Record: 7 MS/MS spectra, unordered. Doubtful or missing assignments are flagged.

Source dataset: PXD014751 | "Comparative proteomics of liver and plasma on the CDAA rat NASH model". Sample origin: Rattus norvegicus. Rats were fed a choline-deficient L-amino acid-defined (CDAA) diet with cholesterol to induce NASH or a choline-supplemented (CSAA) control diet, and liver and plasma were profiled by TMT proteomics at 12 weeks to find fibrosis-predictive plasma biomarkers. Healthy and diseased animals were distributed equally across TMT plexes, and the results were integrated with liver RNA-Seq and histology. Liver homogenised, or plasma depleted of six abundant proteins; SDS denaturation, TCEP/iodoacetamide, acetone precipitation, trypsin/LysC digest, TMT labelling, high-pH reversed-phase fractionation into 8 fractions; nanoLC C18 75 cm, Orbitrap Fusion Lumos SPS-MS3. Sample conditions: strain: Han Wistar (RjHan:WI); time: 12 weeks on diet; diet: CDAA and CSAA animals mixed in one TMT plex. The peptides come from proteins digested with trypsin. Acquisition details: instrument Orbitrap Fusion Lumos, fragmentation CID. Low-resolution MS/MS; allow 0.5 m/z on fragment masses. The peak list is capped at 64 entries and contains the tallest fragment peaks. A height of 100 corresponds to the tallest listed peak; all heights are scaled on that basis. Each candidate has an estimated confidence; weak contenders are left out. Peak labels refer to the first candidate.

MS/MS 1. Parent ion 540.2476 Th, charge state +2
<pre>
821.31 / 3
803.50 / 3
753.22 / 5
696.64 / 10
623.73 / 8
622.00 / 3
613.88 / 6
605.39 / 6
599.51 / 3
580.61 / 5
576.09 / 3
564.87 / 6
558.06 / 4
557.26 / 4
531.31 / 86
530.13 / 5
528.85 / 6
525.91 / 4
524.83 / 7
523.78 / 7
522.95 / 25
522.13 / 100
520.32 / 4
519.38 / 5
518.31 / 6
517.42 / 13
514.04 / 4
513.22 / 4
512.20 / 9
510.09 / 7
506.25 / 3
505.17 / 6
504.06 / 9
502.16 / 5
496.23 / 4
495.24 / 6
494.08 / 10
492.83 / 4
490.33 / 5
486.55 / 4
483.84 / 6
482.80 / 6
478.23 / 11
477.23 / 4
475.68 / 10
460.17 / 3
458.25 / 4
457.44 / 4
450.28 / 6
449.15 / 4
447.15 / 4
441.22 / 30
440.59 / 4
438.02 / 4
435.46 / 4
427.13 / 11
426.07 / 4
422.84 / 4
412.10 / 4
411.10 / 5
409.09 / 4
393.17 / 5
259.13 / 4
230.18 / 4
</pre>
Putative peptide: none found
Measured neutral mass: 1078.481 Da

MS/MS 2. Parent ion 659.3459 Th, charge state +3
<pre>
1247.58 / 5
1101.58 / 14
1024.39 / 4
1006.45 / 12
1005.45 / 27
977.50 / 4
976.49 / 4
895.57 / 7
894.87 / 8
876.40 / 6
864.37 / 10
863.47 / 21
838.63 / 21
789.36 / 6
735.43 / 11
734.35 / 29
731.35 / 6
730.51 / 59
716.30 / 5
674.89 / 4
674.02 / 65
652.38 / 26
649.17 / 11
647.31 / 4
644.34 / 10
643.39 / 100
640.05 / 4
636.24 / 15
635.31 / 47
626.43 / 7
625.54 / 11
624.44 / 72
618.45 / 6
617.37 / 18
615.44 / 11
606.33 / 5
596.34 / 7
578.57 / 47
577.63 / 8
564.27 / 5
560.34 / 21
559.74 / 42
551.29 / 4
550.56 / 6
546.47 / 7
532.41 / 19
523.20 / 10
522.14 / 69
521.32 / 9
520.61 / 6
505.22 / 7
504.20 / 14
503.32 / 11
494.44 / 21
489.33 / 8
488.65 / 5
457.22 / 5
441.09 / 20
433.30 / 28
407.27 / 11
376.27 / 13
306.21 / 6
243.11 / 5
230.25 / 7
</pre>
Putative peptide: unknown
Measured neutral mass: 1975.016 Da

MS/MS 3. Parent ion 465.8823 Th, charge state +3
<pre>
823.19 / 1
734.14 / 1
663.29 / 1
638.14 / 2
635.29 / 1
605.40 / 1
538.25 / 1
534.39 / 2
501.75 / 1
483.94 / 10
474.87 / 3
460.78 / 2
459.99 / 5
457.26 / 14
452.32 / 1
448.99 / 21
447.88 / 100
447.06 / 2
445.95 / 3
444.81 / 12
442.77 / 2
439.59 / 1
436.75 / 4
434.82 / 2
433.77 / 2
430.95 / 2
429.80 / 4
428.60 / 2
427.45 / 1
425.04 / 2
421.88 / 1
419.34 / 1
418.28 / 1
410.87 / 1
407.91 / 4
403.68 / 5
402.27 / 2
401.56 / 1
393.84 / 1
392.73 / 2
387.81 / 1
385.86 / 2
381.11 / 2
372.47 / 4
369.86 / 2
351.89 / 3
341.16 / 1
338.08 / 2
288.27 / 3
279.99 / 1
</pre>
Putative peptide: not identified
Measured neutral mass: 1394.625 Da

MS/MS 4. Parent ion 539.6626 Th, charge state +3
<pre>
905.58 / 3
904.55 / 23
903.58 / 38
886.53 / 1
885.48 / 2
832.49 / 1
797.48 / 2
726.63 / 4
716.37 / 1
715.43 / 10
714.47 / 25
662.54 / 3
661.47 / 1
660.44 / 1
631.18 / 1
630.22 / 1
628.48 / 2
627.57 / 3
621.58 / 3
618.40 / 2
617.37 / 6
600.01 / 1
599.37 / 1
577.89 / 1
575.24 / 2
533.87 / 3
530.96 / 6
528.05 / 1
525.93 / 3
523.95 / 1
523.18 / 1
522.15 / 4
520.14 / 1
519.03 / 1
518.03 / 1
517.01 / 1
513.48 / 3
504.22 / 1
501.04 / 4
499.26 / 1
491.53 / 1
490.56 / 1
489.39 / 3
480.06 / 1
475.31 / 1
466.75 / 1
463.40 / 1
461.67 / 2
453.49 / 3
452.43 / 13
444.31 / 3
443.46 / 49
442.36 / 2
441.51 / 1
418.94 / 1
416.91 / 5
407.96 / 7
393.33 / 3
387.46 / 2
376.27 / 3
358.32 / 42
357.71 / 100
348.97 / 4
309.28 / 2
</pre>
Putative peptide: no confident match
Measured neutral mass: 1615.966 Da

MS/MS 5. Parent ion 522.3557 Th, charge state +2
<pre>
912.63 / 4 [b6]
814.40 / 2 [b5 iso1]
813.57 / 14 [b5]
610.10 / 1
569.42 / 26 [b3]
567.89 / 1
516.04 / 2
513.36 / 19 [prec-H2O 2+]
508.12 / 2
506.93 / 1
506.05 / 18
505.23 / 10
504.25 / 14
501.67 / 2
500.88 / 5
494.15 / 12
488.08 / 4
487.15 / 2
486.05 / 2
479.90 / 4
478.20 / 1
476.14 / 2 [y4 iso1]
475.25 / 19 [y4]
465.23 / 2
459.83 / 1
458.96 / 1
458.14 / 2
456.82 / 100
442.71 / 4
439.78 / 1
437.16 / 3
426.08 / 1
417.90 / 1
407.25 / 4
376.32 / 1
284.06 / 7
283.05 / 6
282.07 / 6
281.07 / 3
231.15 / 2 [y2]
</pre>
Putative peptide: [TMT6plex]-ILLPFVL (less likely); else [TMT6plex]-ILIPFVL (less likely)
Measured neutral mass: 1042.697 Da

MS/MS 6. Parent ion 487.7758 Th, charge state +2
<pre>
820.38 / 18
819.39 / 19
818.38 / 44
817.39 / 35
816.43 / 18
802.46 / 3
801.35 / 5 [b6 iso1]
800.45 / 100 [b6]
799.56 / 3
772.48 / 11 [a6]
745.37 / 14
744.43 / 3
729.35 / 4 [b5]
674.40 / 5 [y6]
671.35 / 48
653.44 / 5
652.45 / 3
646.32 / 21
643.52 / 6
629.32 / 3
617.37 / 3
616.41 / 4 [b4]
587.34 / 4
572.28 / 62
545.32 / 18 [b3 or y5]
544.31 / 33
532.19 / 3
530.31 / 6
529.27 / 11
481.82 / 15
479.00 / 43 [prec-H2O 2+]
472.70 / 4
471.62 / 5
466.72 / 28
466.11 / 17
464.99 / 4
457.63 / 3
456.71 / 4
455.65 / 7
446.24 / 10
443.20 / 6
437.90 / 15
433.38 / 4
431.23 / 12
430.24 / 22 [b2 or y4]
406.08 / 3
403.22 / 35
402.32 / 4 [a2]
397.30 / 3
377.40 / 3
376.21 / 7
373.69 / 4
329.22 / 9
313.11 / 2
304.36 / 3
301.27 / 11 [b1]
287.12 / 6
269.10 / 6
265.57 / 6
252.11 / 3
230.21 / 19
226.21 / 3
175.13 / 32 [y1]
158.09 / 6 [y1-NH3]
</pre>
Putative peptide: [TMT6plex]-AEDALAR (about even); else [TMT6plex]-AEAADLR (less likely); else [TMT6plex]-ALGAEER (less likely)
Measured neutral mass: 973.537 Da

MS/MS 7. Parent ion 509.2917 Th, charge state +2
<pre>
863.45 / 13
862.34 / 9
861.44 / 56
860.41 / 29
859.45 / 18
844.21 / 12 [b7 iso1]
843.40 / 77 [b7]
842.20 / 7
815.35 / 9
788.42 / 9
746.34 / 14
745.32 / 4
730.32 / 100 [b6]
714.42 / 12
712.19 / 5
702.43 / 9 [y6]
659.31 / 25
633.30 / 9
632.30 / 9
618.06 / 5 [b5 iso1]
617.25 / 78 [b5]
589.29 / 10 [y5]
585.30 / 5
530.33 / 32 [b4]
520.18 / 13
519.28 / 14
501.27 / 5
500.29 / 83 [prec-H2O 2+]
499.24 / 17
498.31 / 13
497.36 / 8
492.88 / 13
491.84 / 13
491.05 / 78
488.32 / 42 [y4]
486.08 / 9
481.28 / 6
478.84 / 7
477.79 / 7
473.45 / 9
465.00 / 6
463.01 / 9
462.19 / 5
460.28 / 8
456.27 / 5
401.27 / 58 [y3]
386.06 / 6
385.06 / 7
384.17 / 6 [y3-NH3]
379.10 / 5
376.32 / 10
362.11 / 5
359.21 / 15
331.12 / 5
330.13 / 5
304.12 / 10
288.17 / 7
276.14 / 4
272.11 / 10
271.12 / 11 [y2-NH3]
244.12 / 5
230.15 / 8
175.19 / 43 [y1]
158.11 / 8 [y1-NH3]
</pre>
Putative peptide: [Acetyl]-IC[Carbamidomethyl]LTSLLR (highly likely)
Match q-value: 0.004
Measured neutral mass: 1016.569 Da